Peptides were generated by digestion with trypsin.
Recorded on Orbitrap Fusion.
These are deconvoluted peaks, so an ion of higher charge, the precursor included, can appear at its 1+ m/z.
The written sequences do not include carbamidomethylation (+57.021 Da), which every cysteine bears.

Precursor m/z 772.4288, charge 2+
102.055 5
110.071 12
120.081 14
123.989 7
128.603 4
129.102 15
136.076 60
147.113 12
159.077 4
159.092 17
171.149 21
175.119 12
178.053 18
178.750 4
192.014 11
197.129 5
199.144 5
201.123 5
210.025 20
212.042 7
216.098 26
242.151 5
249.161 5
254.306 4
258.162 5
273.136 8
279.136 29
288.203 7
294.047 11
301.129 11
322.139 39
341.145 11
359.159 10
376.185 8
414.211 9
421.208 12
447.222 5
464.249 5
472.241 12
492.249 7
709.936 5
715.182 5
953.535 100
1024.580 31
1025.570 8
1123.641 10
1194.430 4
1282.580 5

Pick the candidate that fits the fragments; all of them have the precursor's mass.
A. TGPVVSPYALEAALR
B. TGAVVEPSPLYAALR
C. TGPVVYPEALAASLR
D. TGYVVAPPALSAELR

It is D, TGYVVAPPALSAELR.

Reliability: secure
Fragment ions: 102.055: immonium E, 136.076: immonium Y, 159.077: b2, 171.149: int(VV-28), 175.119: y1, 199.144: int(VV), 201.123: int(LS), 288.203: y2, 322.139: b3, 421.208: b4, 953.535: y9, 1024.580: y10, 1123.641: y11